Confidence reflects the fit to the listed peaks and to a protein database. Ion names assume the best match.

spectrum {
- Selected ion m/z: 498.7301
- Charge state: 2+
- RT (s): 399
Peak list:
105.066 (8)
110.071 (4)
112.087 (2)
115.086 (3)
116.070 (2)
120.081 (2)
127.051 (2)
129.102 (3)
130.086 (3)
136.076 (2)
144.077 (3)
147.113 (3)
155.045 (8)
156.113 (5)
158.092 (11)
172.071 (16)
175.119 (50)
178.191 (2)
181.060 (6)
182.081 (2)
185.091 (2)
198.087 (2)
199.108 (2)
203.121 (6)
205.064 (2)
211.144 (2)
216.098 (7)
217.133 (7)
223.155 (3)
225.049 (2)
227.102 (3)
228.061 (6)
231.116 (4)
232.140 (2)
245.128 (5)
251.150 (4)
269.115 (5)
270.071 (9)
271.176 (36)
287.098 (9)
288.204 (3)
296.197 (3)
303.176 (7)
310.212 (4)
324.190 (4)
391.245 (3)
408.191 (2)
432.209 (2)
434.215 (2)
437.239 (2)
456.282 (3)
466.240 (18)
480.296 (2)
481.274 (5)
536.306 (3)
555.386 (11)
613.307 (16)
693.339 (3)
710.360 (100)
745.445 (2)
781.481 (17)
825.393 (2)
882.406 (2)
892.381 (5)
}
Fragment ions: 175.119 = y1 +R; 232.140 = y2 +G; 303.176 = y3 +A; 466.240 = y4 +Y; 613.307 = y5 +F; 710.360 = y6 +P; 825.393 = y7 +D; 882.406 = y8 +G; 172.071 = b2 +NG; 287.098 = b3 +D; 158.092 = y1-NH3; 693.339 = y6-NH3; 155.045 = b2-NH3; 270.071 = b3-NH3; 144.077 = a2; 217.133 = int. PF-CO; 245.128 = int. PF; 408.191 = int. PFY; 112.087 = Imm-R-NH3; 120.081 = Imm-F; 136.076 = Imm-Y
Candidates, best first:
* NGDPFYAGR [99%]
Modified residues: none
Calculated mass: 995.4461 Da
Residues whose order the peaks leave open: none

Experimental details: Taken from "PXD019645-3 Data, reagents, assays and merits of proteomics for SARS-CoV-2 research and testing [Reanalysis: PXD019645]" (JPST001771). Sample details: material: cells. Digestion enzyme: trypsin. The peptides were measured on Orbitrap Fusion Lumos.